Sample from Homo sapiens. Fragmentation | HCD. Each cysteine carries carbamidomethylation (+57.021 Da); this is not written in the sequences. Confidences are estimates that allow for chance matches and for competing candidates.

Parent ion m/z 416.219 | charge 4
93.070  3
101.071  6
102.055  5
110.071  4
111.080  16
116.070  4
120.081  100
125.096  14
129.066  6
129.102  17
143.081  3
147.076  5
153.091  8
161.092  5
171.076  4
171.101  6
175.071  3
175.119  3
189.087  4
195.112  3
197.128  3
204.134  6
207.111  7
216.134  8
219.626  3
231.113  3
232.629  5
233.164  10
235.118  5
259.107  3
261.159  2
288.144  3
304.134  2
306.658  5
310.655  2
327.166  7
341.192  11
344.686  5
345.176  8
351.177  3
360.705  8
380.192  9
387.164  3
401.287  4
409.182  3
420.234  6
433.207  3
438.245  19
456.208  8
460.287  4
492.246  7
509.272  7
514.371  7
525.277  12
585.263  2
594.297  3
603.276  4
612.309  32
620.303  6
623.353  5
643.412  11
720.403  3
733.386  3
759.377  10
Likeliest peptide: [Acetyl]-KSKEFQLFSSPHGK
Est. probability: 85%
Modifications: acetylation on the N-terminus
Molecular formula: C76H116N20O22
Cleavages seen: 6 of 13
Taxon: Homo sapiens
Measured neutral mass: 1660.847 Da
Residues whose order the peaks leave open: K1-L7, G13-K14
Assigned peaks:
93.070  3 unknown
101.071  6 imm Q
102.055  5 imm E
110.071  4 imm H
111.080  16 unknown
116.070  4 unknown
120.081  100 imm F
125.096  14 unknown
129.066  6 unknown
129.102  17 y1-H2O
143.081  3 unknown
147.076  5 internal SS-CO
153.091  8 unknown
161.092  5 unknown
171.076  4 unknown
171.101  6 y3(2+)
175.071  3 internal SS
175.119  3 unknown
189.087  4 unknown
195.112  3 unknown
197.128  3 unknown
204.134  6 y2
207.111  7 unknown
216.134  8 internal SK
219.626  3 y4(2+)
231.113  3 unknown
232.629  5 unknown
233.164  10 internal LF-CO
235.118  5 internal PH
259.107  3 unknown
261.159  2 internal LF
288.144  3 unknown
304.134  2 unknown
306.658  5 y6(2+)
310.655  2 unknown
327.166  7 internal SKE-H2O
341.192  11 y3
344.686  5 unknown
345.176  8 internal SKE
351.177  3 unknown
360.705  8 unknown
380.192  9 y7(2+)
387.164  3 unknown
401.287  4 unknown
409.182  3 internal SSPH
420.234  6 y4-H2O
433.207  3 unknown
438.245  19 y4
456.208  8 unknown
460.287  4 unknown
492.246  7 y9-NH3(2+)
509.272  7 unknown
514.371  7 unknown
525.277  12 y5
585.263  2 unknown
594.297  3 y6-H2O
603.276  4 unknown
612.309  32 y6
620.303  6 unknown
623.353  5 unknown
643.412  11 unknown
720.403  3 unknown
733.386  3 unknown
759.377  10 y7